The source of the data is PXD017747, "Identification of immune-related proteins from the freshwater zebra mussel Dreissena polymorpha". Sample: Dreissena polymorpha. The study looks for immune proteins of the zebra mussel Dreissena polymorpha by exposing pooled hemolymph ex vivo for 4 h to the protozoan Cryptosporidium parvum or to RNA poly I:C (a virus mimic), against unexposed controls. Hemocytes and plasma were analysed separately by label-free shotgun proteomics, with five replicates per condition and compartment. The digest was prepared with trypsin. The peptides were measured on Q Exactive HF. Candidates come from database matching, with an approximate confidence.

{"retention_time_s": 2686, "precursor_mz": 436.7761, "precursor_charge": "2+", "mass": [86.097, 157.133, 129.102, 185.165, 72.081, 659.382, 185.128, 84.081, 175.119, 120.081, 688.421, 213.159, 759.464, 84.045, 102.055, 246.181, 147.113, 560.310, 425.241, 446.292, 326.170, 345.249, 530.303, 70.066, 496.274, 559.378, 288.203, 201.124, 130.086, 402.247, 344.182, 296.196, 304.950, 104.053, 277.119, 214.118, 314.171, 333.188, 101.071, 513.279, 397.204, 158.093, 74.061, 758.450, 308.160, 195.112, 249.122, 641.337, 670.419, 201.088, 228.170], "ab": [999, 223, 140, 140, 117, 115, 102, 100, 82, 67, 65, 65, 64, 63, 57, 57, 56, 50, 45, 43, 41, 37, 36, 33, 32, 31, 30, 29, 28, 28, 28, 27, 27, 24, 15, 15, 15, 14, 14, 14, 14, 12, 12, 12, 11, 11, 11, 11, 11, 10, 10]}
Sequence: LAELTVVK
Est. probability: 99%
Calculated monoisotopic mass: 871.5379 Da
Error: -0.3 ppm
Intensity explained: 71%
Bond coverage: 7 of 7
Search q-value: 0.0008
Source protein: serine--tRNA ligase (DPMN_004336, A0A9D4MSH3)
Position in protein: 96-103
Species: Dreissena polymorpha
Neutral mass: 871.538 Da
Stretches of unproven order: none
Labelled peaks: 72.081: imm(V), 74.061: imm(T), 84.045: imm(E-H2O), 84.081: imm(K-NH3), 86.097: imm(L/I), 102.055: imm(E), 129.102: y1-H2O, 130.086: y1-NH3, 147.113: y1, 157.133: a2, 185.128: b2, 201.088: int AE, 201.124: int TV, 228.170: y2-H2O, 246.181: y2, 314.171: b3, 326.170: int ELT-H2O, 344.182: int ELT, 345.249: y3, 446.292: y4, 559.378: y5, 670.419: y6-H2O, 688.421: y6, 759.464: y7
Likely also present: IVVNLTGR, 2+, precursor 436.27. Ions: 175.119: y1, 213.159: b2, 333.188: y3, 560.310: y5, 659.382: y6, 758.450: y7